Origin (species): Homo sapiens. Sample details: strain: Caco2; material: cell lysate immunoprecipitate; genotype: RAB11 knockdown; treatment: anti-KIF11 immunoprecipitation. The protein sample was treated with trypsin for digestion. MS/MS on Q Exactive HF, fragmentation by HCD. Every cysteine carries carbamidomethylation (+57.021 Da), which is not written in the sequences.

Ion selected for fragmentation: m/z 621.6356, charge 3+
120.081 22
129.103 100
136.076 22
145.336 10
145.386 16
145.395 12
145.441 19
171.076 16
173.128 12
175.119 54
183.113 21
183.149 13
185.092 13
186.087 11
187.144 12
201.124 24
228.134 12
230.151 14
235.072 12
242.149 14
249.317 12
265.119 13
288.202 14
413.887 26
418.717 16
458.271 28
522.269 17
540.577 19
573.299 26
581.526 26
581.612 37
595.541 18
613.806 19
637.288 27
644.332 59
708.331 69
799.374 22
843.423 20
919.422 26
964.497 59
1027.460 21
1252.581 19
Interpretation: (ac)-AGEVERDLDKADSM(ox)IR
Estimated confidence: 85%
Mods: acetylation on the N-terminus and oxidation on M14
Calculated mass: 1861.8840 Da
Precursor mass error: +0.5 ppm
Share of listed intensity explained: 36%
Cleavages seen: 7 of 15
Protein: Plectin (PLEC, Q15149)
Location: 572-587
Taxon: Homo sapiens
Fragment ions: 175.119: y1, 288.202: y2, 522.269: y4, 637.288: y5, 708.331: y6, 418.717: y7²⁺, 171.076: b2, 1027.460: b9, 613.806: b11²⁺, 458.271: y4-CH4SO, 573.299: y5-CH4SO, 644.332: y6-CH4SO